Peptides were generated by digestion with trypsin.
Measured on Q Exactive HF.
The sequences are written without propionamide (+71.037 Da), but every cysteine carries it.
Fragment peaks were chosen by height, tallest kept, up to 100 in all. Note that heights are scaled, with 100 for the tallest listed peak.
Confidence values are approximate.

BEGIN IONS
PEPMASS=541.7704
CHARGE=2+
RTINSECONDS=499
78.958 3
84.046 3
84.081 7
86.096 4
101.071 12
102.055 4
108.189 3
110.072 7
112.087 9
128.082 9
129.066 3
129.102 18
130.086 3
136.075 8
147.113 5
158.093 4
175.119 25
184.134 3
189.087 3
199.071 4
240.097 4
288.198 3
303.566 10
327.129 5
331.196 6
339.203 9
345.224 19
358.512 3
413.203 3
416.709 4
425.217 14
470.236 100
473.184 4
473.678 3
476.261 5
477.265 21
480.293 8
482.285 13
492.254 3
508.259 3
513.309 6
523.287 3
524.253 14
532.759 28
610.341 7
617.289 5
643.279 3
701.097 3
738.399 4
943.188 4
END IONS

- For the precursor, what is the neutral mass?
  A neutral mass of 1081.526 Da follows from (m/z − 1.00728) × 2.

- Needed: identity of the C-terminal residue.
  The residue is arginine (R).

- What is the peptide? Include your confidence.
  * ESQQQHGLR	99%

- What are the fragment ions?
  Imm-E-H2O = 84.046 | Imm-L/I = 86.096 | Imm-Q = 101.071 | a1 = 102.055 | Imm-H = 110.072 | Imm-R-NH3 = 112.087 | y1-NH3 = 158.093 | y1 = 175.119 | a2 = 189.087 | b2-H2O = 199.071 | b3-H2O = 327.129 | y3 = 345.224 | y7-NH3^2 = 425.217 | y4 = 482.285 | prec-H2O^2 = 532.759 | y5 = 610.341 | y6 = 738.399

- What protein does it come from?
  Signal recognition particle subunit SRP68 (SRP68, A0A3Q1LNK7), residues 68 to 76.